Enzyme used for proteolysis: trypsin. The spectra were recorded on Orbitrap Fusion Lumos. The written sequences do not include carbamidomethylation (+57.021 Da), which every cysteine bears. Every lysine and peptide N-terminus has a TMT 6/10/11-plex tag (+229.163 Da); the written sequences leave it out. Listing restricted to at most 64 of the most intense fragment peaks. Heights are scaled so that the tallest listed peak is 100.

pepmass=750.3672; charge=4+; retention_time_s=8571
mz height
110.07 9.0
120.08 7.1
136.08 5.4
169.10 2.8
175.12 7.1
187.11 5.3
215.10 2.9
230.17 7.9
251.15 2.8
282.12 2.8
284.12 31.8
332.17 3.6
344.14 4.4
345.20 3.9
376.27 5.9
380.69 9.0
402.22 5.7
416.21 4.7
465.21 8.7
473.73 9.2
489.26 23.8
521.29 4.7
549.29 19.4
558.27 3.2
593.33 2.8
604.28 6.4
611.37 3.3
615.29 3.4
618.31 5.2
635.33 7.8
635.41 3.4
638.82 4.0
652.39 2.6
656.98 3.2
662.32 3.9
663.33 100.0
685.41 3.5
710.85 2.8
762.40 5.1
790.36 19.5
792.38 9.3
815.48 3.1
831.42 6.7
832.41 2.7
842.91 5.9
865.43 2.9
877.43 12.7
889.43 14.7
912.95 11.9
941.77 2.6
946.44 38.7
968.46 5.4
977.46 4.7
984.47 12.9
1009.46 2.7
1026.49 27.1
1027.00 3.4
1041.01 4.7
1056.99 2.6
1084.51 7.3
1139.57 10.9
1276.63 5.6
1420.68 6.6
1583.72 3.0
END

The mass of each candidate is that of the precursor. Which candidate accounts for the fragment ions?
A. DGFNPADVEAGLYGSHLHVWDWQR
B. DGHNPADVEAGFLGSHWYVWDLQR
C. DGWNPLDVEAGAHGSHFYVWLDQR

Answer: A
Looking at matched b and y ions, we get 23 for A, 3 for B and 4 for C.

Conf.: 99%
Annotation: 110.07 -> immonium H, 120.08 -> immonium F, 136.08 -> immonium Y, 169.10 -> int. PA, 175.12 -> y(1), 187.11 -> int. DV-28, 215.10 -> int. DV, 230.17 -> cleaved tag, 251.15 -> int. HL, 282.12 -> int. GSH, 284.12 -> int. PAD, 344.14 -> int. DVE, 345.20 -> b(1), 402.22 -> b(2), 489.26 -> y(3), 521.29 -> a(3), 549.29 -> b(3), 604.28 -> y(4), 635.33 -> a(4), 638.82 -> y(9)^2, 663.33 -> b(4), 710.85 -> y(11)^2, 790.36 -> y(5), 792.38 -> y(12)^2, 831.42 -> b(6), 877.43 -> y(14)^2, 889.43 -> y(6), 912.95 -> y(15)^2, 946.44 -> b(7), 968.46 -> y(16)-18^2, 977.46 -> y(16)^2, 1009.46 -> y(7)-17, 1026.49 -> y(7), 1027.00 -> y(17)^2, 1084.51 -> y(18)^2, 1139.57 -> y(8), 1276.63 -> y(9), 1420.68 -> y(11)